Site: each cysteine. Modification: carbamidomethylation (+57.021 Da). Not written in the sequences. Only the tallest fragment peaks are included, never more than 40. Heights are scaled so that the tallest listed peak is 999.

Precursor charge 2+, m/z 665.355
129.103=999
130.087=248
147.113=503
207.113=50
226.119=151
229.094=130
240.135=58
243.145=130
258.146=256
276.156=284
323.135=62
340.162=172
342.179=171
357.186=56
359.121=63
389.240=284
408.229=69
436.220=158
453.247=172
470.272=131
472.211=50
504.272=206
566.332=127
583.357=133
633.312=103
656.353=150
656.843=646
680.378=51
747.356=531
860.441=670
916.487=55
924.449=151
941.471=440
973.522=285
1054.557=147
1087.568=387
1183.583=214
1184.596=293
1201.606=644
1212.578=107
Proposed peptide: KNNLLNEDLEK 99%
Molecular formula: C56H96N16O21; Explained intensity: 94%; Cleavages seen: 10 of 10; Protein's organism: Homo sapiens; Order not shown by the fragments: none
Annotation:
y1-H2O: 129.103
y7: 860.441
prec-NH3 2+: 656.843
y10: 1201.606
y6: 747.356
y1: 147.113
b8: 941.471
y9: 1087.568
y10-NH3: 1184.596
y8: 973.522
y2: 276.156
y3: 389.240
y2-H2O: 258.146
y1-NH3: 130.087
b10: 1183.583
y4: 504.272
b3-NH3: 340.162
b4-NH3: 453.247
internal-NNL: 342.179
b2-NH3: 226.119
b8-NH3: 924.449
prec-H2O 2+: 656.353
b9: 1054.557
b5: 583.357
b4: 470.272
internal-NN: 229.094
b2: 243.145
b5-NH3: 566.332
y5: 633.312
internal-NED: 359.121
b3: 357.186
b6-NH3: 680.378

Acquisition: Sampled organism(s): Homo sapiens. Dissociation method: HCD.